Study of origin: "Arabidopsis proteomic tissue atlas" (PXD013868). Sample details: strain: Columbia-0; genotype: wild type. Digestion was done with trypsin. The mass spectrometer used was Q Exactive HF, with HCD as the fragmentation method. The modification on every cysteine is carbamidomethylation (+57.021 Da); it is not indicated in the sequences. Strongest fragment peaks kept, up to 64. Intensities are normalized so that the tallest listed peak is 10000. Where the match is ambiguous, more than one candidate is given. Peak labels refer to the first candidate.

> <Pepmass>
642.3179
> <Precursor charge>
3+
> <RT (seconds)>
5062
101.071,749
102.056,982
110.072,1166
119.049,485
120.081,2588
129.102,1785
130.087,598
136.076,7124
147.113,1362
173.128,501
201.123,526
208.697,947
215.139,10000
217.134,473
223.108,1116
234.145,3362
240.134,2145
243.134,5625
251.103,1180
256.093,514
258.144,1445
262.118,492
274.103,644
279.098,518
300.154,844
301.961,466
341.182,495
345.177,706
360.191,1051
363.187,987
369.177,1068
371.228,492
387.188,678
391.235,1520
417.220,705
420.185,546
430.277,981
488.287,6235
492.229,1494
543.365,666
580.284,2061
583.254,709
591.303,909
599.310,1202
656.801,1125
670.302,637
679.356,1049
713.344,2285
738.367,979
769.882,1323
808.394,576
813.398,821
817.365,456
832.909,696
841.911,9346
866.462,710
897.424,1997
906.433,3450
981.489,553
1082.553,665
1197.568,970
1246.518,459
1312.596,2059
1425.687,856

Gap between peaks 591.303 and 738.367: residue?
Difference 147.064, in line with phenylalanine (F) (residue mass 147.068).

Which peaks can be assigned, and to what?
215.14 -> a2, 841.91 -> y15^2+, 243.13 -> b2, 906.43 -> y16^2+, 234.15 -> y2, 120.08 -> imm. F, 713.34 -> y12^2+, 240.13 -> int(GSL-H2O), 1312.60 -> y11, 897.42 -> y16-H2O^2+, 129.10 -> y1-H2O, 492.23 -> y4, 258.14 -> int(GSL), 147.11 -> y1, 769.88 -> y13^2+, 656.80 -> y11^2+, 369.18 -> b4-H2O, 363.19 -> y3, 102.06 -> imm. E, 738.37 -> y6, 1197.57 -> y10, 591.30 -> y5, 1425.69 -> y12, 300.15 -> b3, 813.40 -> y14^2+, 866.46 -> y7, 345.18 -> y3-H2O, 832.91 -> y15-H2O^2+, 387.19 -> b4, 274.10 -> int(EGS), 130.09 -> y1-NH3, 981.49 -> y8, 201.12 -> int(SL), 256.09 -> int(EGS-H2O), 173.13 -> int(SL-CO), 371.23 -> int(GSLL)

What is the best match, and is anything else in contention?
IEGSLLDDTDKFVEESK
How sure: very strong
Likely co-fragmented peptide: DHGVNFFDNAEVYANGR (3+, m/z 642.29): 417.22 -> y4, 580.28 -> y5, 679.36 -> y6, 808.39 -> y7, 817.37 -> b7, 1246.52 -> b11